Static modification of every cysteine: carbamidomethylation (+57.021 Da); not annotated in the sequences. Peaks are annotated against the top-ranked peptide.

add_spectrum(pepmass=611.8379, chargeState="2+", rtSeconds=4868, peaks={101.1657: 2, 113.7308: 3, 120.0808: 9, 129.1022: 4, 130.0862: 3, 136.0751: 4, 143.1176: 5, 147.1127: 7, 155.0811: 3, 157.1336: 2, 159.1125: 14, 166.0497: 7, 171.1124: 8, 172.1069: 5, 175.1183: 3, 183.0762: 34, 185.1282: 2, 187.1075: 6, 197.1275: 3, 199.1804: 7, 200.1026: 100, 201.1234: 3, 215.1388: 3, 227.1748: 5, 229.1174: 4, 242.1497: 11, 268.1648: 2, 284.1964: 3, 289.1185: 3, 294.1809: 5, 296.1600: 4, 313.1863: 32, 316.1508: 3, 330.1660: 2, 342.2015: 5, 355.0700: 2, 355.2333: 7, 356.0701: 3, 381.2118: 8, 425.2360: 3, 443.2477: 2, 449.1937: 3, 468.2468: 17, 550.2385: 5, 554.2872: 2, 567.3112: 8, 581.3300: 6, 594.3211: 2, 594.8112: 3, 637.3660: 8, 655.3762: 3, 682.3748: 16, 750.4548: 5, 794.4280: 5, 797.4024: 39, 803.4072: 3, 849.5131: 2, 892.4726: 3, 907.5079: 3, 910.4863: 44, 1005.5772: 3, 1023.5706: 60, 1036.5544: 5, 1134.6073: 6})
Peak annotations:
m/z 120.0808: imm. F
m/z 129.1022: y1-H2O
m/z 130.0862: y1-NH3
m/z 147.1127: y1
m/z 172.1069: a2
m/z 183.0762: b2-NH3
m/z 197.1275: int TI-H2O
m/z 199.1804: int LL-CO
m/z 200.1026: b2
m/z 201.1234: int IS
m/z 215.1388: int TI
m/z 227.1748: int LL
m/z 229.1174: int LD
m/z 242.1497: int QL
m/z 294.1809: y2
m/z 296.1600: b3-NH3
m/z 313.1863: b3
m/z 330.1660: int LDT
m/z 342.2015: int LLD
m/z 355.2333: int QLL
m/z 381.2118: y3
m/z 443.2477: int LLDT
m/z 468.2468: y4
m/z 567.3112: y10-H2O++
m/z 581.3300: y5
m/z 682.3748: y6
m/z 797.4024: y7
m/z 892.4726: y8-H2O
m/z 910.4863: y8
m/z 1023.5706: y9
m/z 1134.6073: y10-NH3
Candidate sequences:
* AQLLDTISSFK, 0.99
Theoretical neutral mass: 1221.6605 Da
Cleavages seen: 9 of 10
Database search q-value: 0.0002
Measured neutral mass: 1221.661 Da
Order not shown by the fragments: A1-Q2

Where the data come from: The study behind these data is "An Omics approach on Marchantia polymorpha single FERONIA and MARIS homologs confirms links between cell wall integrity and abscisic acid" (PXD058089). The sample analysed here came from Marchantia polymorpha. Sample conditions: run type: fraction series; material: thallus with rhizoids; pooled conditions: Tak-1, Tak-2, Mpfer-1, Mpmri-1; extract: strong cation exchange fractionation; fraction: SCX fraction 5. Protease used: trypsin. The instrument in this experiment was Q Exactive Plus; ions were fragmented by HCD.